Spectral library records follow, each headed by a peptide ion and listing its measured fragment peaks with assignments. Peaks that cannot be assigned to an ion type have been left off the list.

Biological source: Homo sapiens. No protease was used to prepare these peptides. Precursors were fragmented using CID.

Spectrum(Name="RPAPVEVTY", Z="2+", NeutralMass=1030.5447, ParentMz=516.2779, msms=[(173.128, 0.014, "internal VT-CO"), (182.081, 0.225, "y1"), (201.123, 0.031, "internal VT"), (254.161, 0.063, "b2"), (265.118, 0.038, "y2-H2O"), (283.128, 0.529, "y2"), (325.197, 0.039, "b3"), (364.186, 0.028, "y3-H2O"), (375.218, 0.150, "b7^2"), (382.197, 0.065, "y3"), (416.737, 0.168, "b8-H2O^2"), (425.742, 1.000, "b8^2"), (493.231, 0.021, "y4-H2O"), (493.321, 0.018, "a5"), (507.271, 0.014, "p-H2O^2"), (521.319, 0.061, "b5"), (650.362, 0.289, "b6"), (707.360, 0.035, "y6"), (749.430, 0.966, "b7"), (778.398, 0.062, "y7"), (832.467, 0.042, "b8-H2O"), (850.477, 0.699, "b8")])
Confidence: 99%